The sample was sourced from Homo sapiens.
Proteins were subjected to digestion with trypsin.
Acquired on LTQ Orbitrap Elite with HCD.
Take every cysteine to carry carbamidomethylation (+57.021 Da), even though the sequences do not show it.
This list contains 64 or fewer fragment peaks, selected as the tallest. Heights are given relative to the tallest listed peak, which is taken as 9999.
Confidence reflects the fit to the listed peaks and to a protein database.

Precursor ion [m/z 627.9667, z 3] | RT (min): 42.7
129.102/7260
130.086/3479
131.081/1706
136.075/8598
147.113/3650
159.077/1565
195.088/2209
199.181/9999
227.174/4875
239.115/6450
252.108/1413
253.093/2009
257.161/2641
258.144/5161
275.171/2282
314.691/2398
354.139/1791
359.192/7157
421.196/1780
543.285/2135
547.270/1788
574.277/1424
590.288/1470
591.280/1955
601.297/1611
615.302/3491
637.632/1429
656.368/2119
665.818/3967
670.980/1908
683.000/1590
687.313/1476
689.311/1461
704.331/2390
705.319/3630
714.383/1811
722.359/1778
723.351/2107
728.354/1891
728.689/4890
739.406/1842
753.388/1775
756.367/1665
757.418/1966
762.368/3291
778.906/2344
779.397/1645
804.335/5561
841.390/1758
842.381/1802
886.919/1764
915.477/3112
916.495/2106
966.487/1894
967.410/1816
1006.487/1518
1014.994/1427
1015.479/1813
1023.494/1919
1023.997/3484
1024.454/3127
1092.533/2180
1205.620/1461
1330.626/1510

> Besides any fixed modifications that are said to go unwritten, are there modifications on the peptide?
Modifications to report: none.

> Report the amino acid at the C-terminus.
K = lysine.

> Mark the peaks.
- 129.10: y1-H2O
- 130.09: y1-NH3
- 131.08: a2
- 136.08: immonium Y
- 147.11: y1
- 159.08: b2
- 359.19: y3
- 543.29: b5
- 574.28: y5
- 656.37: b6
- 689.31: y6
- 739.41: b7-H2O
- 757.42: b7
- 804.34: y7
- 915.48: b9
- 967.41: y8

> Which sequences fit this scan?
SAIRDLTTGYDDSQPDK (near certain, 99%)